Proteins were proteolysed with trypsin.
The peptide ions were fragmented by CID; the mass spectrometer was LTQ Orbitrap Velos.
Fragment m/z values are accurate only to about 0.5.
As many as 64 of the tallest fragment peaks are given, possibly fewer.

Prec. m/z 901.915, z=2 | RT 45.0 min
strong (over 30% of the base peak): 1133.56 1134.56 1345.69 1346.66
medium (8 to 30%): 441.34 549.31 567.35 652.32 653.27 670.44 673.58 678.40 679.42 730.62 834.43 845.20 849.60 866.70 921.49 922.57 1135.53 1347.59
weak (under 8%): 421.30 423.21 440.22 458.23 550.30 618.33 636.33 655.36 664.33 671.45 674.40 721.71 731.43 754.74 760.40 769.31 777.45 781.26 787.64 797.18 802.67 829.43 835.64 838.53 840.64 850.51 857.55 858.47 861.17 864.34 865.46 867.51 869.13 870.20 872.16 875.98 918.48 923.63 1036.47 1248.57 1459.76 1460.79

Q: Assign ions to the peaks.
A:
y3+ +VFR: 421.30
y4+ +Q: 549.31
y5+ +E: 678.40
y6+ +V: 777.45
y7+ +G: 834.43
y8+ +S: 921.49
y9+ +D: 1036.47
y10+ +P: 1133.56
y10++: 567.35
y11+ +D: 1248.57
y12+ +P: 1345.69
y12++: 673.58
y13+ +N: 1459.76
y13++: 730.62
b5+: 458.23
b7+ +PD: 670.44
y6-NH3+: 760.40
b5-H2O+: 440.22
b7-H2O+: 652.32
b9-H2O+: 864.34
y4+ iso1: 550.30
b7+ iso1: 671.45
y5+ iso1: 679.42
y8+ iso1: 922.57
y10+ iso1: 1134.56
y12+ iso1: 1346.66
y13+ iso1: 1460.79

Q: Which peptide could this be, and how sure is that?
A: QAGSNPDPDSGVEQVFR
ID confidence: near certain, 99%
Runners-up: -

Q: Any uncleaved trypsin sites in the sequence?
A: The peptide contains none.